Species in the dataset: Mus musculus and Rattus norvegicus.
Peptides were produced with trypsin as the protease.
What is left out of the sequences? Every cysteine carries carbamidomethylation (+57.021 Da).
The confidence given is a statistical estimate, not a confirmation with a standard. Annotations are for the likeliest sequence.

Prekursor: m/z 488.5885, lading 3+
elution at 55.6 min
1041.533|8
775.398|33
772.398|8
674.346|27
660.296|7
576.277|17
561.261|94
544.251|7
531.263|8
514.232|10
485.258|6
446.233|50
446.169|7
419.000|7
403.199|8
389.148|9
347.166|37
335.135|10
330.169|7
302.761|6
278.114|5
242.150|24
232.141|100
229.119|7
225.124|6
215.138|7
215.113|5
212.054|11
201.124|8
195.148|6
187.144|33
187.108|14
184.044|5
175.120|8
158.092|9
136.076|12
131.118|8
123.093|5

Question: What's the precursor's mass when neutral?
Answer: 1462.744 Da, obtained as 3 × (m/z − 1.00728).

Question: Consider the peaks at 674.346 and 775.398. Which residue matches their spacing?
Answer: That is a gap of 101.052, so it matches threonine (T) (residue mass 101.048).

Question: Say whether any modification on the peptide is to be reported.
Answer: The answer is no.

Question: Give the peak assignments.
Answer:
- Y immonium, 136.076
- y1-NH3, 158.092
- y1, 175.120
- int LT-CO, 187.144
- int LD-CO, 201.124
- y2-NH3, 215.113
- int LT, 215.138
- b2-NH3, 225.124
- int LD, 229.119
- y2, 232.141
- b2, 242.150
- int YN, 278.114
- int YNG, 335.135
- y3, 347.166
- y4, 446.233
- y5, 561.261
- b5, 576.277
- y6, 674.346
- b7-H2O, 772.398
- y7, 775.398
- y10-H2O, 1041.533

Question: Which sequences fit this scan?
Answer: IQYNGLTLDVDGR - 99%